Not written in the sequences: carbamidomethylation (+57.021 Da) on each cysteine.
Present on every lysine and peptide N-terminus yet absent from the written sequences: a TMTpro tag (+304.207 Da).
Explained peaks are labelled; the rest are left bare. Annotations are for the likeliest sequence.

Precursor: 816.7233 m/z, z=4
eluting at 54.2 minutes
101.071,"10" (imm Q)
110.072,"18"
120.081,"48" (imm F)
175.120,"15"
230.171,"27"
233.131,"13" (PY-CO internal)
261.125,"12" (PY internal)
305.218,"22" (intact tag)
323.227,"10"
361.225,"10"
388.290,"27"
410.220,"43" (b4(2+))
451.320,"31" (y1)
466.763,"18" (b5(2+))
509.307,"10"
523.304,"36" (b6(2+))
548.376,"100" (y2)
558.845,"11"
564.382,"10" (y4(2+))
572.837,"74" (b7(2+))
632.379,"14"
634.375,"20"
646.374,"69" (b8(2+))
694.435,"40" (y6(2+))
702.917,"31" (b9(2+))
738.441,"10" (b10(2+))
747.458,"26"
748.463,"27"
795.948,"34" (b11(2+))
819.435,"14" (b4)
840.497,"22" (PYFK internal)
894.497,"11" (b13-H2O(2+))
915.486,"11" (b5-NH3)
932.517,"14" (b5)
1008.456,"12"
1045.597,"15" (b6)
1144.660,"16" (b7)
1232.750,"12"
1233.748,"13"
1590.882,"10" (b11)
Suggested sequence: ERNDLIVFLADQSAPYFKPK (high)
Precursor mass error: +3.2 ppm
Intensity explained: 74%
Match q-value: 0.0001
From protein: T-cell immunomodulatory protein (Itfg1, Q99KW9)
Organism: Mus musculus
Measured neutral mass: 3262.864 Da
Stretches of unproven order: E1-D4, Q12-A14, P15-Y16, F17-K18

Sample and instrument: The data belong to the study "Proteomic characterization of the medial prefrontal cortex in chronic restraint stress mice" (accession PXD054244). The analysed material came from Mus musculus. Conditions of this sample: material: medial prefrontal cortex. Proteolysis: trypsin. Instrument for these spectra: Orbitrap Fusion Lumos.